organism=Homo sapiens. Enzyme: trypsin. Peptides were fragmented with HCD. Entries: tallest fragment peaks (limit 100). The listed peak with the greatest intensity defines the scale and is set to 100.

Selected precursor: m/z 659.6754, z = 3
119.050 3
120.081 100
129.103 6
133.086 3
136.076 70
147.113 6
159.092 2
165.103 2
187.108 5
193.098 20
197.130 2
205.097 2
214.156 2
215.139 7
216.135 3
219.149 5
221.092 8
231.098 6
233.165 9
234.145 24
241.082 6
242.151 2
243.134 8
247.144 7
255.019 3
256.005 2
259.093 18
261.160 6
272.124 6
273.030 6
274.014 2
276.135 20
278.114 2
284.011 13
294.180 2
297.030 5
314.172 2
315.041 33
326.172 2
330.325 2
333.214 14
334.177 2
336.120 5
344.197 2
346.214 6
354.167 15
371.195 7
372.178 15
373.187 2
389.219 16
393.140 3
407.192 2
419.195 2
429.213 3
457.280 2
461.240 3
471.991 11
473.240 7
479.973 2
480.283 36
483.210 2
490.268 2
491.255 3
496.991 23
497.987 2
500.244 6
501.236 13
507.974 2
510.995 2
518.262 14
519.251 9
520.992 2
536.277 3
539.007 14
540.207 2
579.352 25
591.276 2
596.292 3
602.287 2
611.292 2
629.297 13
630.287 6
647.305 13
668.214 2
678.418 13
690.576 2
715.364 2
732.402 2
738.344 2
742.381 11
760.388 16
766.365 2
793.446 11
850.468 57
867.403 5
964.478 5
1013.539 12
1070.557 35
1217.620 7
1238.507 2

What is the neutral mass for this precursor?
1976.004 Da [(m/z − 1.00728) × 3].

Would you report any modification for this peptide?
No, none to report.

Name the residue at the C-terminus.
It is lysine (K).

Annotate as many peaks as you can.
{"y_1": 147.113, "y_2": 234.145, "y_3": 333.214, "y_4": 480.283, "y_5": 579.352, "y_6": 678.418, "y_7": 793.446, "y_8": 850.468, "y_9": 1013.539, "y_10": 1070.557, "y_11": 1217.620, "b_2": 259.093, "b_3": 372.178, "b_4": 519.251, "b_5": 647.305, "b_6": 760.388, "b_8": 964.478, "y_1-H2O": 129.103, "y_2-H2O": 216.135, "b_2-H2O": 241.082, "b_3-H2O": 354.167, "b_4-H2O": 501.236, "b_5-H2O": 629.297, "b_6-H2O": 742.381, "a_2": 231.098, "a_4": 491.255, "int VS": 187.108, "int GY-CO": 193.098, "int FG": 205.097, "int QL-CO": 214.156, "int EL-CO": 215.139, "int VF-CO": 219.149, "int GY": 221.092, "int LF-CO": 233.165, "int QL": 242.151, "int EL": 243.134, "int VF": 247.144, "int LF": 261.160, "int GDV": 272.124, "int FQ": 276.135, "int GYG": 278.114, "int DVV": 314.172, "int FVS": 334.177, "int YGD": 336.120, "int VVF": 346.214, "int GDVV": 371.195, "int LFQ": 389.219, "int GYGD": 393.140, "int DVVF": 461.240, "int ELFQ": 518.262, "immonium F": 120.081, "immonium Y": 136.076}

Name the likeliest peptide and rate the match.
1. EELFQLFGYGDVVFVSK (confidence 99%)

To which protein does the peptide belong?
Ketohexokinase (KHK, P50053), residues 177 to 193.

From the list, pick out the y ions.
y1, y2, y3, y4, y5, y6, y7, y8, y9, y10 and y11.

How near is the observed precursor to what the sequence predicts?
Using the theoretical m/z of 659.6717, one obtains an error of +5.7 ppm.

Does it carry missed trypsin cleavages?
Missed cleavages: none.